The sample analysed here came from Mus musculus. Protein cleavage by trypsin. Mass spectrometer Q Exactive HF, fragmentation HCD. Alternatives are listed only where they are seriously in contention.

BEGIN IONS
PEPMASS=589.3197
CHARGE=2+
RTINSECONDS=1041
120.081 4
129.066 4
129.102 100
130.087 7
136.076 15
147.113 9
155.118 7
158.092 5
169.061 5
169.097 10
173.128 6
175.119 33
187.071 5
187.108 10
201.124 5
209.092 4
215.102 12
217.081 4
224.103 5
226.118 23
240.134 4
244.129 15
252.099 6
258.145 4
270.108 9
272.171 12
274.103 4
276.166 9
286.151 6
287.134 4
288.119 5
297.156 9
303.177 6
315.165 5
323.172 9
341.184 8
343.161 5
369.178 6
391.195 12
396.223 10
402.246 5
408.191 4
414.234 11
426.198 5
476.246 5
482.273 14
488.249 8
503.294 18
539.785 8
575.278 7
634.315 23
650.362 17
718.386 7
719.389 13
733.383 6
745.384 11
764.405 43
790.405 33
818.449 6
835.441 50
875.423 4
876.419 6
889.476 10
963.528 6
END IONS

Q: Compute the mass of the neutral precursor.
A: 1176.625 Da, the result of (m/z minus 1.00728) times 2.

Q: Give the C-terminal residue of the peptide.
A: R, that is, arginine.

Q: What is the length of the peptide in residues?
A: Length: 10 residues.

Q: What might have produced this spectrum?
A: VDKANFTVQR
Match confidence: very high

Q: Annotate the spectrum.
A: [(175.119, "y(1)+ +R"), (303.177, "y(2)+ +Q"), (402.246, "y(3)+ +V"), (503.294, "y(4)+ +T"), (650.362, "y(5)+ +F"), (764.405, "y(6)+ +N"), (835.441, "y(7)+ +A"), (963.528, "y(8)+ +K"), (482.273, "y(8)++"), (539.785, "y(9)++ +D"), (215.102, "b(2)+ +VD"), (414.234, "b(4)+ +KA"), (158.092, "y(1)-NH3+"), (286.151, "y(2)-NH3+"), (396.223, "b(4)-H2O+"), (187.108, "a(2)+"), (315.165, "internal DKA"), (120.081, "imm(F)")]

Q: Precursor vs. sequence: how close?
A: Computed m/z 589.3198, giving -0.2 ppm error.

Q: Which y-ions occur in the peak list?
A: y1, y2, y3, y4, y5, y6, y7, y8 and y9.

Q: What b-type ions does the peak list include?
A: b2 and b4.